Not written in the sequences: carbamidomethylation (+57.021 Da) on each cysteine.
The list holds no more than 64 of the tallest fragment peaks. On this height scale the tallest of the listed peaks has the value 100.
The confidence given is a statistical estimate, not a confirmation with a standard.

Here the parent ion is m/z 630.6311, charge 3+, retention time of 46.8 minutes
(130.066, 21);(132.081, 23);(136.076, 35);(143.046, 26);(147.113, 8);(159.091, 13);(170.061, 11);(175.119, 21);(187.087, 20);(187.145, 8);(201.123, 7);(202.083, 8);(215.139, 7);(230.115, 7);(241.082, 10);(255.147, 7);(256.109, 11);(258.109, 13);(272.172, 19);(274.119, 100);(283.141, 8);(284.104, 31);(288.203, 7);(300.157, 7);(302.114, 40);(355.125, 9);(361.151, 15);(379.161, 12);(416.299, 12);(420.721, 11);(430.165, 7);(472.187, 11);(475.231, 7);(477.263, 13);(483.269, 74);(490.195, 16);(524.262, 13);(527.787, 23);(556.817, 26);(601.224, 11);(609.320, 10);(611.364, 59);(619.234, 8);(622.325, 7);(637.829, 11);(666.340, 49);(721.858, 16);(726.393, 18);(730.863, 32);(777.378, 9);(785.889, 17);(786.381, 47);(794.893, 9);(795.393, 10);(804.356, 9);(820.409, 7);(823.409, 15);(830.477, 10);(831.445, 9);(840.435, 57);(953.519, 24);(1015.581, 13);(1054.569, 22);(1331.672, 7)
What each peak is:
mz,ion
136.076,imm. Y
159.091,imm. W
175.119,y1
187.145,internal TI-CO
215.139,internal TI
230.115,internal QE-CO
255.147,y2-NH3
258.109,internal QE
272.172,y2
274.119,a2
284.104,b2-H2O
302.114,b2
379.161,internal GGYT
420.721,y7++
477.263,y8++
483.269,y4
527.787,y9++
609.320,y10++
611.364,y5
637.829,y11++
666.340,y12++
721.858,y13-H2O++
726.393,y6
730.863,y13++
785.889,y14-H2O++
786.381,y14-NH3++
794.893,y14++
795.393,y14++ M+1
823.409,y7-NH3
840.435,y7
953.519,y8
1054.569,y9
1331.672,y12
Call: DWQEGGYTINDKPNPR
Probability correct: 99%
Lower-ranked matches: nothing close
Precursor mass error: +0.6 ppm; Intensity explained: 70%; Backbone bonds with an ion: 13 of 15; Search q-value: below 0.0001; From protein: Long-chain-fatty-acid--CoA ligase 4 (ACSL4, O60488); Protein positions: 501-516; Observed mass: 1888.871 Da

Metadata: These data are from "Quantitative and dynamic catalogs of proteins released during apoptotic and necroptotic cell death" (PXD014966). The sample derives from Homo sapiens. Sample details: time: 7 h; method: label-free. The peptides come from proteins digested with trypsin. Fragmentation used: HCD.